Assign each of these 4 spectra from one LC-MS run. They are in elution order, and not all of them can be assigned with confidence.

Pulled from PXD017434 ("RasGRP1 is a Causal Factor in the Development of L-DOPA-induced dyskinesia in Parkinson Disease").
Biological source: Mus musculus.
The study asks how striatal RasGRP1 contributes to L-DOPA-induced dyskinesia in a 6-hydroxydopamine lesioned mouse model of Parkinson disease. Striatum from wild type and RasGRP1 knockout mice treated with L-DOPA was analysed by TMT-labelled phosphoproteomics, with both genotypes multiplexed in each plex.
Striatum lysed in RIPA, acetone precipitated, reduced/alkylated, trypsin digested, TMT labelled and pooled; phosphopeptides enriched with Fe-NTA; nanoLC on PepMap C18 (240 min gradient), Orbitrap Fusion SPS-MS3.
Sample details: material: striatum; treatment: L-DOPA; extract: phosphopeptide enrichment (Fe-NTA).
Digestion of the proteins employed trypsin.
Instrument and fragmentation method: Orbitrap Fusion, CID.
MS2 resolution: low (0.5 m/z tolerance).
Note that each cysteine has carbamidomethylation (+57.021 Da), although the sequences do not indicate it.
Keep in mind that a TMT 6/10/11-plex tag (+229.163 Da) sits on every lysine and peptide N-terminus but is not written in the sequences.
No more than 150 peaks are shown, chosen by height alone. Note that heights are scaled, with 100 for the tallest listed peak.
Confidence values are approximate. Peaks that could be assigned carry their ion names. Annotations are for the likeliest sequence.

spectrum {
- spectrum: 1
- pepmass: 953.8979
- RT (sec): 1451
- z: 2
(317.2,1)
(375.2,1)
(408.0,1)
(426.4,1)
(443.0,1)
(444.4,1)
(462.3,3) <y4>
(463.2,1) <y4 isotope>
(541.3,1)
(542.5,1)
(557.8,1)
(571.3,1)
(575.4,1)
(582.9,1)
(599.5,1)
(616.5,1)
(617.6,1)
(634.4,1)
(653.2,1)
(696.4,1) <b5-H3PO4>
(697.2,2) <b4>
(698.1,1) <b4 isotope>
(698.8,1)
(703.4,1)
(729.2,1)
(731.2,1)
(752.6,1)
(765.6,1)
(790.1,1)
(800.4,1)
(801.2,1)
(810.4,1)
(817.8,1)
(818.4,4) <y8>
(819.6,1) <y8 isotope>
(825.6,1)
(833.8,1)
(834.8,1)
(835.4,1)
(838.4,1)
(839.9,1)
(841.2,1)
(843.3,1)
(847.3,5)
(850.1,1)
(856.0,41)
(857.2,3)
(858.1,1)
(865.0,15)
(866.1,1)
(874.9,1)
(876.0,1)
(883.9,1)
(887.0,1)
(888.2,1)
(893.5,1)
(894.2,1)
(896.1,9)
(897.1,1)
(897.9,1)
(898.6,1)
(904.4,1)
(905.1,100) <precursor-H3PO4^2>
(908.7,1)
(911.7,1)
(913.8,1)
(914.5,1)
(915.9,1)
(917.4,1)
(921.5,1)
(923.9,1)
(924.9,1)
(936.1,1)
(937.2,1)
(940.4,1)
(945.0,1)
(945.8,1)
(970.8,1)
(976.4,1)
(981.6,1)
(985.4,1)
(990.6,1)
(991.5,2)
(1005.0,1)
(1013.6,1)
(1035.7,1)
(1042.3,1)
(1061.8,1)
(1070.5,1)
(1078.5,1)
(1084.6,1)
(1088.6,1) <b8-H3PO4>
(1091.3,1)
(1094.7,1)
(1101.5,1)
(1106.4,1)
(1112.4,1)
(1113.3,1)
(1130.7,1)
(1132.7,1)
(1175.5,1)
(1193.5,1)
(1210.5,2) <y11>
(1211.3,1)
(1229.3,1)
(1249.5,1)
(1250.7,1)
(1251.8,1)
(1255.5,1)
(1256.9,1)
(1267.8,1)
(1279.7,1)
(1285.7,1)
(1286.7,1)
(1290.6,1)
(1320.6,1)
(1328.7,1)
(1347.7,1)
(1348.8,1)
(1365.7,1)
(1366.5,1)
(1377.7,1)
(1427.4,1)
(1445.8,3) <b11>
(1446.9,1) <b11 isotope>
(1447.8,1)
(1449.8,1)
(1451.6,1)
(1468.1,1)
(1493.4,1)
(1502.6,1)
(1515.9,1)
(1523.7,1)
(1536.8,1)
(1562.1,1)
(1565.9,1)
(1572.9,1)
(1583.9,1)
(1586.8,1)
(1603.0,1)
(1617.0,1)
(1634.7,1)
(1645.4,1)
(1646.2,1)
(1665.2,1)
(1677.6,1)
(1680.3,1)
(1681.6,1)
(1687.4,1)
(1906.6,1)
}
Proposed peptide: SGS[Phospho]RPQS[Phospho]PSGDAESR
Certainty: weak, 45%
Close rivals: S[Phospho]GSRPQS[Phospho]PSGDAESR (weak, 40%); something else (very weak, 15%)
Localization is not certain.
Protein: Kelch repeat and BTB domain-containing protein 11 (Kbtbd11, Q8BNW9)
Protein's organism: Mus musculus

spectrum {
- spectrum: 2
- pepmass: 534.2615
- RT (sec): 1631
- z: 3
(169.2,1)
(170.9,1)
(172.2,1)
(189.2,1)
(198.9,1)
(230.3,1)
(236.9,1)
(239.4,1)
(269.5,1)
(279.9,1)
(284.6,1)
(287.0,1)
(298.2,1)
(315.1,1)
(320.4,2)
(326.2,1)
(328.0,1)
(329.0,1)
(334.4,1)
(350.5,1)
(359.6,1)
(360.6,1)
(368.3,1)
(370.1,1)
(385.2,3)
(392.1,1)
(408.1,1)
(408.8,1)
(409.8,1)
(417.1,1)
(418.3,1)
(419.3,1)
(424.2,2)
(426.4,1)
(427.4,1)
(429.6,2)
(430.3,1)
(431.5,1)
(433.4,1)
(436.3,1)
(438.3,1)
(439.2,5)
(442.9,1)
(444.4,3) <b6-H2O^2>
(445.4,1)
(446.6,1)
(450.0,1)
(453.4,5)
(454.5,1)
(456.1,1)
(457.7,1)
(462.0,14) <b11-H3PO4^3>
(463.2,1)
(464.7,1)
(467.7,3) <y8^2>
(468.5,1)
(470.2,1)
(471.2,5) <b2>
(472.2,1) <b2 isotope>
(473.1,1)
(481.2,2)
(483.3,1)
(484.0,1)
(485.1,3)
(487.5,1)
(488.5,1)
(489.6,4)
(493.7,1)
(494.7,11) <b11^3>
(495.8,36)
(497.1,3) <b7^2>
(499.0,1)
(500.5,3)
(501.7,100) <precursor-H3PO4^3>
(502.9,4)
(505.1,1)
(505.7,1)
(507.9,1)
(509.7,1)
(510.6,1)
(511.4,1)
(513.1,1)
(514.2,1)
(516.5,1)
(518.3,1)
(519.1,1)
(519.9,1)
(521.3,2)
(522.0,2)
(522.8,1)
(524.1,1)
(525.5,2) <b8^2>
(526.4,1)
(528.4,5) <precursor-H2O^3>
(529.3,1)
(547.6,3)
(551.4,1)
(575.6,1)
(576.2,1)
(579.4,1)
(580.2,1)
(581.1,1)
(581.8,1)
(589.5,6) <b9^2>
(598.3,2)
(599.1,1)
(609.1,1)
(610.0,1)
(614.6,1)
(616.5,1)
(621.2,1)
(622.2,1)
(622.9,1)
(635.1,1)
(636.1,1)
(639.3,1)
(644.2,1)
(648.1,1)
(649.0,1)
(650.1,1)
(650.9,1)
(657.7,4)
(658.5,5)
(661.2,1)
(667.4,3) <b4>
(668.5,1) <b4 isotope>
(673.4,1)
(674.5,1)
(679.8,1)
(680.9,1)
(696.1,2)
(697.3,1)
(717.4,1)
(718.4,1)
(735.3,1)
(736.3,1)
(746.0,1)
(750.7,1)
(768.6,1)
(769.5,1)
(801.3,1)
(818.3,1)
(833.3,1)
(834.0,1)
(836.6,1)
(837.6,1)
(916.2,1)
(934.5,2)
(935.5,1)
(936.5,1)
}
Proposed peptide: IQPVTHSGQHS[Phospho]T
Certainty: moderate, 75%
Close rivals: IQPVTHSGQHST[Phospho] (very weak, 20%); IQPVTHS[Phospho]GQHST (very weak, 5%)
Localization is not certain.
Protein: D(1A) dopamine receptor (Drd1, Q61616)
Protein's organism: Mus musculus

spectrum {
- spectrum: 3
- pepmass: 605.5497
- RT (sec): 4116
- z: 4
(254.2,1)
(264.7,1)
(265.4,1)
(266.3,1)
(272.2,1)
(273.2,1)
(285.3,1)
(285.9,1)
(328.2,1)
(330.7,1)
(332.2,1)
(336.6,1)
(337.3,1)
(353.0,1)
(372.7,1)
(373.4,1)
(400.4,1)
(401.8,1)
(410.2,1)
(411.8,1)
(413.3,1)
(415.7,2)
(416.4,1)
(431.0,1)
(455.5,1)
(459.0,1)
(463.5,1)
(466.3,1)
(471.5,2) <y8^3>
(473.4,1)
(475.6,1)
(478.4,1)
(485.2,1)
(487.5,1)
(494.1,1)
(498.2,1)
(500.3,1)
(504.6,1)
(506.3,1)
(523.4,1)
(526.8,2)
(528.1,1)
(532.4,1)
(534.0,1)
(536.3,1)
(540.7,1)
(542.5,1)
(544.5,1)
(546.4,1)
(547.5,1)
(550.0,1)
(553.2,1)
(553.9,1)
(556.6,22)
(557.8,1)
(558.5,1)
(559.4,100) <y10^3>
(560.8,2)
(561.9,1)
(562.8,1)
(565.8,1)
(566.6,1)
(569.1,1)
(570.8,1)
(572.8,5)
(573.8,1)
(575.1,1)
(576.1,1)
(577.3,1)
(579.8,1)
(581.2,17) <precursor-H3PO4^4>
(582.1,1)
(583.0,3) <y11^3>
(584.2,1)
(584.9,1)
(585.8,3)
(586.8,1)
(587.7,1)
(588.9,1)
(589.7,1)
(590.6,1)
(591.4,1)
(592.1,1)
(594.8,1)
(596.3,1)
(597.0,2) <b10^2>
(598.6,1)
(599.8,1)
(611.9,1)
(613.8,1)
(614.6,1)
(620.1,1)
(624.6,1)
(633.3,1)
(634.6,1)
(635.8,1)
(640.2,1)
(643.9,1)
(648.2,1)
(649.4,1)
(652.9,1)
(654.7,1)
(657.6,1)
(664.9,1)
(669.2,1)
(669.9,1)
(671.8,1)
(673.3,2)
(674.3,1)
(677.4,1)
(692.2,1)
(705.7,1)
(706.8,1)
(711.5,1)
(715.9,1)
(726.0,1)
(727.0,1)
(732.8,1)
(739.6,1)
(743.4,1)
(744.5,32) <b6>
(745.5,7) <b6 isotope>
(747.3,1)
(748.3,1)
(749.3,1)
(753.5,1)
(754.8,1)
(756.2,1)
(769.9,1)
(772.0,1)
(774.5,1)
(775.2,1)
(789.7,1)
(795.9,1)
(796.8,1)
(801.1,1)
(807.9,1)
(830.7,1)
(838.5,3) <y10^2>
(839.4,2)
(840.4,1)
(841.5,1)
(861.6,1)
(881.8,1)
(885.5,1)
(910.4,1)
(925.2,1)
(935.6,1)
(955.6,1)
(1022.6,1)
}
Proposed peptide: AEDGAAPS[Phospho]PSSET[Phospho]PKK
Certainty: weak, 45%
Close rivals: AEDGAAPS[Phospho]PSS[Phospho]ETPKK (very weak, 20%); AEDGAAPS[Phospho]PS[Phospho]SETPKK (very weak, 10%); AEDGAAPSPSS[Phospho]ET[Phospho]PKK (very weak, 5%); something else (very weak, 20%)
Localization is not certain.
Protein: Myristoylated alanine-rich C-kinase substrate (Marcks, P26645)
Protein's organism: Mus musculus

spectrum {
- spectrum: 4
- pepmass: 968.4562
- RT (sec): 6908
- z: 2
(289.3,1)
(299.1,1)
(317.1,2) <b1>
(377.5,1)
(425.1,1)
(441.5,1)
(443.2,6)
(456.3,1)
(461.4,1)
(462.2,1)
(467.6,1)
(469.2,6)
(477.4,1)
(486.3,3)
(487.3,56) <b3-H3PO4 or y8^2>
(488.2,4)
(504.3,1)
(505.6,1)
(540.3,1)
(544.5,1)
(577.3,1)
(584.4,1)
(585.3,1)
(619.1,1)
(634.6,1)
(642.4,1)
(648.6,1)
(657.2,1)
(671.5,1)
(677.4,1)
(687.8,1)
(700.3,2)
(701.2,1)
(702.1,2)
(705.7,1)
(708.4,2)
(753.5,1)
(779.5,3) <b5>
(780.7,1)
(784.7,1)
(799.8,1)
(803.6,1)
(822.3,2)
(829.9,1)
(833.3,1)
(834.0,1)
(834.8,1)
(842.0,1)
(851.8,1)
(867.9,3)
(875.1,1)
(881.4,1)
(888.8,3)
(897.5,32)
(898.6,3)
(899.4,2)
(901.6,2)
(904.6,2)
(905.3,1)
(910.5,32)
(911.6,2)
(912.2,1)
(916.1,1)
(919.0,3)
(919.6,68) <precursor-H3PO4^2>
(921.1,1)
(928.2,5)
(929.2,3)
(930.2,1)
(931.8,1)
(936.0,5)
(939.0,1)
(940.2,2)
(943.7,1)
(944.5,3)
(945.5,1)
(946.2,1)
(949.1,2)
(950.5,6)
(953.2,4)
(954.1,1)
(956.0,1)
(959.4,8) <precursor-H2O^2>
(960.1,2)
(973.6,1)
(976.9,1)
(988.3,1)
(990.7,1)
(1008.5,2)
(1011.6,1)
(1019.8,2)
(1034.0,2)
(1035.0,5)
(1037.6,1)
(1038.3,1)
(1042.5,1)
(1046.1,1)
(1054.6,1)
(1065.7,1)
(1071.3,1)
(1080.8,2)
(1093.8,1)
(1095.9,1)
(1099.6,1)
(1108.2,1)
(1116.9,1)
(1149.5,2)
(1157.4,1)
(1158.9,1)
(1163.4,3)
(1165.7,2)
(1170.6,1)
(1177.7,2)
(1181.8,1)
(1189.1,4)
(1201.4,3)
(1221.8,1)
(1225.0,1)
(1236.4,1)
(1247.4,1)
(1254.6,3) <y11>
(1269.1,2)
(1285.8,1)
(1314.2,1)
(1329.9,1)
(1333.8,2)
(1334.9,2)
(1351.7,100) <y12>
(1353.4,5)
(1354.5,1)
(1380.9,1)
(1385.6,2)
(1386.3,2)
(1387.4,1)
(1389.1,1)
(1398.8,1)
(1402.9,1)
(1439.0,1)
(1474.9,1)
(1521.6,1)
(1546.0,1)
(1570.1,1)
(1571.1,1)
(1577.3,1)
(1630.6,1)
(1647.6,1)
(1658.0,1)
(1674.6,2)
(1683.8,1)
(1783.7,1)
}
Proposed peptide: STS[Phospho]PPPSPEVWAESR
Certainty: strong, 90%
Close rivals: ST[Phospho]SPPPSPEVWAESR (very weak, 5%)
Localization is not certain.
Formula: C79[13C]4H128N20[15N]O30P
Monoisotopic mass: 1934.8978 Da
Precursor error: +0.0 ppm
Protein: Dematin (Dmtn, Q9WV69)
Protein's organism: Mus musculus